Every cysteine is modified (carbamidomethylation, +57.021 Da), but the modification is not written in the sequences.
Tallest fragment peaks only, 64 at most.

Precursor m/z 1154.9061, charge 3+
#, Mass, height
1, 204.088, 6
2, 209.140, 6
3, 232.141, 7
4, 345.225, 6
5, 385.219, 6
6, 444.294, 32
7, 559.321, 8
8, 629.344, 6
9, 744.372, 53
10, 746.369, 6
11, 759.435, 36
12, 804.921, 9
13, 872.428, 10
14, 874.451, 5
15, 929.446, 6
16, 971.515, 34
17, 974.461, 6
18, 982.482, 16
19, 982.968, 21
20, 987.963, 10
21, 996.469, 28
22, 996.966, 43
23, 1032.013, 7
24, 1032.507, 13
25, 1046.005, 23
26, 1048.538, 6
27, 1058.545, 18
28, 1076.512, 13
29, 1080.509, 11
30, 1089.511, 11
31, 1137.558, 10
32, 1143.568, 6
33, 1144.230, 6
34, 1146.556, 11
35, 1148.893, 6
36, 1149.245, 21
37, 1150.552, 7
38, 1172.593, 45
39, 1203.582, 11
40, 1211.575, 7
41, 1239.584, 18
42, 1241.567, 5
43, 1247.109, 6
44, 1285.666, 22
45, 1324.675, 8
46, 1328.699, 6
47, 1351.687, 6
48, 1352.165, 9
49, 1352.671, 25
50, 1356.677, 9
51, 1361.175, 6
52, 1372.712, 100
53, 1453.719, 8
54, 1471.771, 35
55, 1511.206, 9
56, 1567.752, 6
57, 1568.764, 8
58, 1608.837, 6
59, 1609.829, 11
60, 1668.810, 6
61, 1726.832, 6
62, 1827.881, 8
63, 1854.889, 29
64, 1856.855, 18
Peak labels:
232.141,y2
345.225,y3
444.294,y4
559.321,y5
759.435,y7
874.451,y8
971.515,y9
1058.545,y10
1172.593,y11
1285.666,y12
1372.712,y13
1471.771,y14
1608.837,y15
804.921,y15++
385.219,b3
629.344,b5
744.372,b6
872.428,b7
929.446,b8
1076.512,b9
1239.584,b10
1352.671,b11
1453.719,b12
1567.752,b13
1668.810,b14
1854.889,b16
996.469,b17++
1046.005,b18++
1089.511,b19++
987.963,b17-NH3++
1080.509,b19-H2O++
1137.558,b20-NH3++
1324.675,a11
1148.893,precursor-H2O+++
1149.245,precursor-NH3+++
996.966,b17++ iso1
1568.764,b13 iso1
1609.829,y15 iso1
Candidates, best first:
1. IRDMIDQGFYITNTGEHVSINSPDSIDVLGR (firm, 99%)
PTMs: none
Formula: C149H236N42O51S
Theoretical neutral mass: 3461.6885 Da
Matched intensity: 77%
Bond coverage: 24 of 30
Precursor neutral mass: 3461.696 Da

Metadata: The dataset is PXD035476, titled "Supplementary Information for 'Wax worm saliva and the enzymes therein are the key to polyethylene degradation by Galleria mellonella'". The sample comes from Galleria mellonella. The study asks whether wax worm (Galleria mellonella larva) saliva and its enzymes oxidize and depolymerize polyethylene. Saliva proteins were profiled by shotgun proteomics, and fractions from size exclusion and ion exchange chromatography were analysed to narrow down candidate oxidases. The proteins underwent trypsin digestion. The peptides were measured on Q Exactive HF.